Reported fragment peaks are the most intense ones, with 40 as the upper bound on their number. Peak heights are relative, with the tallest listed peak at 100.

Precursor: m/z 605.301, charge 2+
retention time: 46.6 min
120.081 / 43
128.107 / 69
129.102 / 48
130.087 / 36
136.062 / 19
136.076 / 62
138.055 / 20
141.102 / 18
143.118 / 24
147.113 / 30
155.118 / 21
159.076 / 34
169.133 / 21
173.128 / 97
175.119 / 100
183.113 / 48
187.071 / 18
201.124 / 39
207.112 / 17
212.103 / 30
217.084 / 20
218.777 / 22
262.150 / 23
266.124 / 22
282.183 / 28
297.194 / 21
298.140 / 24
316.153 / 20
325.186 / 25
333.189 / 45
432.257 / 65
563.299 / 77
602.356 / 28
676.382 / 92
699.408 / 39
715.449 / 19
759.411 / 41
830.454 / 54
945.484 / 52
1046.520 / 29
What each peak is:
175.119	y1+
262.150	y2+
333.189	y3+
432.257	y4+
563.299	y5+
676.382	y6+
201.124	b2+
316.153	b3+
830.454	y8-CH4SO+
945.484	y9-CH4SO+
183.113	b2-H2O+
298.140	b3-H2O+
173.128	a2+
159.076	int. AS
187.071	int. DA
217.084	int. TD
Rank 1: VTDAM[+15.9949]LMVASR - 0.99
Modifications: oxidation on M5; Chemical formula: C49H88N14O17S2; Calculated mass: 1208.5893 Da; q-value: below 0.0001; Organism: Proteus mirabilis; Measured neutral mass: 1208.587 Da

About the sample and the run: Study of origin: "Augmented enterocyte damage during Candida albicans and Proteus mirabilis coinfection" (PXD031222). Organisms in this study: Candida albicans and Proteus mirabilis HI4320. Experimental condition: strain: HI4320; medium: KBM cell culture medium; treatment: none (unconditioned medium); time: 5 h. Peptides were generated by digestion with trypsin. The data come from Q Exactive HF.